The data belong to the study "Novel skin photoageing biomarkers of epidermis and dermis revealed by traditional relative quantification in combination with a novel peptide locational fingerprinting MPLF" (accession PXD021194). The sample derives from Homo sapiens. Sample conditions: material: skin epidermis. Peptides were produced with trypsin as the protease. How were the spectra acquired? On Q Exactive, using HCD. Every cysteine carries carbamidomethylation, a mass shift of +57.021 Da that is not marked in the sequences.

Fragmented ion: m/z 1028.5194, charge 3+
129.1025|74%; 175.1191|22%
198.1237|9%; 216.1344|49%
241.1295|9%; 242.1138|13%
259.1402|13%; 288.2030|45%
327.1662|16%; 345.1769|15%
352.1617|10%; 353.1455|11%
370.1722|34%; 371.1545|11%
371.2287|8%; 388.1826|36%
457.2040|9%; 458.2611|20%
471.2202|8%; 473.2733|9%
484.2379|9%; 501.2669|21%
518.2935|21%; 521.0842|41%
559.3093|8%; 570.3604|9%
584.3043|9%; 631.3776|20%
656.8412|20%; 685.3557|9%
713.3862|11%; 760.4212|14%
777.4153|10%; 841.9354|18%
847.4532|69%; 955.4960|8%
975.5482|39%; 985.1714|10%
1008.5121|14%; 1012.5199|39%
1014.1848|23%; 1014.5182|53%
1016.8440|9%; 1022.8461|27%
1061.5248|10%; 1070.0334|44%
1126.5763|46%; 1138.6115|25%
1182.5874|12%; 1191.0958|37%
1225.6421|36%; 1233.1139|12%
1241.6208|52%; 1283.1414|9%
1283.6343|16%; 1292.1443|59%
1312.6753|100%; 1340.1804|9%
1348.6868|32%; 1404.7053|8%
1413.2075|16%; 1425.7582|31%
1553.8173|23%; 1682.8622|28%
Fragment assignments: 175.1191 = y1; 288.2030 = y2; 518.2935 = y4; 631.3776 = y5; 760.4212 = y6; 847.4532 = y7; 975.5482 = y8; 1138.6115 = y9; 1225.6421 = y10; 1312.6753 = y11; 656.8412 = y11(2+); 1425.7582 = y12; 713.3862 = y12(2+); 1553.8173 = y13; 777.4153 = y13(2+); 1682.8622 = y14; 841.9354 = y14(2+); 955.4960 = y16(2+); 1012.5199 = y17(2+); 1070.0334 = y18(2+); 1126.5763 = y19(2+); 1191.0958 = y20(2+); 1241.6208 = y21(2+); 1292.1443 = y22(2+); 1348.6868 = y23(2+); 1413.2075 = y24(2+); 259.1402 = b2; 388.1826 = b3; 501.2669 = b4; 1283.6343 = b22(2+); 1061.5248 = y18-NH3(2+); 1182.5874 = y20-NH3(2+); 1233.1139 = y21-NH3(2+); 1283.1414 = y22-H2O(2+); 1340.1804 = y23-NH3(2+); 1404.7053 = y24-NH3(2+); 241.1295 = b2-H2O; 242.1138 = b2-NH3; 370.1722 = b3-H2O; 371.1545 = b3-NH3; 484.2379 = b4-NH3; 584.3043 = b5-H2O; 685.3557 = b6-H2O; 473.2733 = a4; 1022.8461 = p-NH3(3+); 198.1237 = internal KS-H2O; 216.1344 = internal KS; 327.1662 = internal KSE-H2O; 345.1769 = internal KSE; 457.2040 = internal IDNN; 458.2611 = internal KSEI; 471.2202 = internal NNIE
Best match: SK[Carbamyl]ELTTEIDNNIEQISSYKSEITELR - 70%; else [Carbamyl]-SKELTTEIDNNIEQISSYKSEITELR - 15%
The peaks do not settle the modification site.
Protein's organism: Homo sapiens
Observed mass: 3082.536 Da